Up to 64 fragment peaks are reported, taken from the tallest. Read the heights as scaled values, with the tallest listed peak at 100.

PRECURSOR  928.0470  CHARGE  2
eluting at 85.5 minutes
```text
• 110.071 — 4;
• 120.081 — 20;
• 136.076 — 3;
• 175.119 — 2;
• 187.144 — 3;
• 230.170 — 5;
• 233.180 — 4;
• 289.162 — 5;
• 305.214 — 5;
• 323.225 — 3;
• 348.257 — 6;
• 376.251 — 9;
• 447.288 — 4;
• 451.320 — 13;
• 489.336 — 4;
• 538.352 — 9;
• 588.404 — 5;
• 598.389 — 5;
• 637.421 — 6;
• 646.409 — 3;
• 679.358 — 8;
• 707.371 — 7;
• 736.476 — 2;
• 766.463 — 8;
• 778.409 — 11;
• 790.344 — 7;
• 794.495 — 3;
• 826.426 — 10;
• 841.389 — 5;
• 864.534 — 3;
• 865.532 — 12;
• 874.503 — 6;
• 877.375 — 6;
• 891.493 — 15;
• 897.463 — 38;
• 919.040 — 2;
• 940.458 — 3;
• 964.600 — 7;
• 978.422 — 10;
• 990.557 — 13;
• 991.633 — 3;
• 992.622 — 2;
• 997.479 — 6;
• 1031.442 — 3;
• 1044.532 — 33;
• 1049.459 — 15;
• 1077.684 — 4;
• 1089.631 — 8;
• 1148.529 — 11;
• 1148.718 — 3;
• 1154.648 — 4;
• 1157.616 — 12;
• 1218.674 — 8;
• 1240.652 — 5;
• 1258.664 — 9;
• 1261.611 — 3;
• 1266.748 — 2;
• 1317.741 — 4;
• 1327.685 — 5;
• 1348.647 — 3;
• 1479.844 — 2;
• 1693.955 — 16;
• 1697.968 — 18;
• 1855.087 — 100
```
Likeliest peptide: [TMTpro]-AAMEALVVEVSK[TMTpro], 0.99
Monoisotopic mass: 1854.0782 Da | Precursor mass error: +0.7 ppm | Explained intensity: 45% | Source protein: ATP-dependent RNA helicase A (Dhx9, A0A8I6ABZ7) | Organism: Rattus norvegicus | Measured neutral mass: 1854.079 Da
Peaks accounted for:
parent: 1855.087
b(6): 891.493
b(7): 990.557
y(1): 451.320
y(5): 865.532
b(5): 778.409
b(1): 376.251
y(2): 538.352
y(4): 766.463
b(8): 1089.631
b(9): 1218.674
b(4): 707.371
y(6): 964.600
y(3): 637.421
a(1): 348.257
tag ion: 305.214
b(10): 1317.741
b(2): 447.288
y(7): 1077.684
y(8): 1148.718
y(11): 1479.844
parent-H2O²⁺: 919.040

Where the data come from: Species sampled: Rattus norvegicus. Sample details: material: hippocampus; time: aged (70 weeks old at start); tmt mix: ethanol gavage and water gavage rats; fraction: 17. Proteolysis: trypsin. Measurements were performed with Q Exactive HF as the instrument.